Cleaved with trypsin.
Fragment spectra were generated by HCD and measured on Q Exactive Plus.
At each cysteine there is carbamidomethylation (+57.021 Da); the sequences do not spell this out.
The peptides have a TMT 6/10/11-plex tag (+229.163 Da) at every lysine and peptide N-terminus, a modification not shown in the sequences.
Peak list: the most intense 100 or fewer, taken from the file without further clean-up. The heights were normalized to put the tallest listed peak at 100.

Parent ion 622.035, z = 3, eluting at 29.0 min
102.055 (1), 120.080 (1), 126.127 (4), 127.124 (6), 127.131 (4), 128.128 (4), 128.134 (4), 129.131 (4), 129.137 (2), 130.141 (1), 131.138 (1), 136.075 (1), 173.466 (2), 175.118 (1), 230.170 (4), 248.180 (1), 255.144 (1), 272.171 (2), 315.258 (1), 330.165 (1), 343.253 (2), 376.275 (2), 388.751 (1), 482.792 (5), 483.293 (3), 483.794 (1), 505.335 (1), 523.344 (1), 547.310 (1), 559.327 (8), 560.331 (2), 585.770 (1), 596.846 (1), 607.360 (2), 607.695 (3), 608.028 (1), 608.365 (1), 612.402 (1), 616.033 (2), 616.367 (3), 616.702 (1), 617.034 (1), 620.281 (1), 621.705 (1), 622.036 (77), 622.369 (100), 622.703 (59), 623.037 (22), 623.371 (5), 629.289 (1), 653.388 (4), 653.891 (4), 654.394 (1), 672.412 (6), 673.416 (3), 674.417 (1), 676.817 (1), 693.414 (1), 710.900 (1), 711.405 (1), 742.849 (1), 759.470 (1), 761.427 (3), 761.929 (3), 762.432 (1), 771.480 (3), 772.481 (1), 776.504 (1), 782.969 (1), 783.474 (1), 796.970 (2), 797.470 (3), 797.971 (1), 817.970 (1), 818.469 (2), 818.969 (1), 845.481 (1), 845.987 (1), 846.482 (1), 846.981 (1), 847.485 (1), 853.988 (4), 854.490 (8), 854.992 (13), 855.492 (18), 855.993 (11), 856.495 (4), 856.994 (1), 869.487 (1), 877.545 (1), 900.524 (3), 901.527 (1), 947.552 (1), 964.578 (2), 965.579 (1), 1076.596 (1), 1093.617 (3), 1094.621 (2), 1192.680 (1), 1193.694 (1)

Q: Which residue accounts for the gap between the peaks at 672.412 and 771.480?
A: The two peaks differ by 99.068; this matches valine (V), residue mass 99.068.

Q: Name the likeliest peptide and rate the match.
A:
* LTDLVESTFKPR	0.99

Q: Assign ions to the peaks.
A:
175.118: y1
272.171: y2
776.504: y4
388.751: y4++
877.545: y5
964.578: y6
482.792: y6++
1093.617: y7
547.310: y7++
1192.680: y8
596.846: y8++
653.388: y9++
710.900: y10++
761.427: y11++
343.253: b1
559.327: b3
672.412: b4
771.480: b5
900.524: b6
796.970: b10++
255.144: y2-NH3
612.402: y3-NH3
759.470: y4-NH3
947.552: y6-NH3
1076.596: y7-NH3
315.258: a1
616.033: p-H2O+++
622.036: p+++
330.165: TDL internal
505.335: FK internal
693.414: STFK internal
102.055: immonium E
120.080: immonium F
230.170: tag ion
126.127: tag reporter
127.124: tag reporter
127.131: tag reporter
128.128: tag reporter
128.134: tag reporter
129.131: tag reporter
129.137: tag reporter
130.141: tag reporter
131.138: tag reporter
483.293: y6++ 13C
483.794: y6++ 13C2
560.331: b3 13C
616.367: p-H2O+++ 13C
616.702: p-H2O+++ 13C2
617.034: p-H2O+++ 13C3
622.369: p+++ 13C
622.703: p+++ 13C2
623.037: p+++ 13C3
653.891: y9++ 13C
654.394: y9++ 13C2
673.416: b4 13C
674.417: b4 13C2
711.405: y10++ 13C
761.929: y11++ 13C
762.432: y11++ 13C2
772.481: b5 13C
797.470: b10++ 13C
797.971: b10++ 13C2
901.527: b6 13C
965.579: y6 13C
1094.621: y7 13C
1193.694: y8 13C

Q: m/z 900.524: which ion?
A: m/z 900.524 is b6: the first 6 residues (LTDLVE), charge 1+.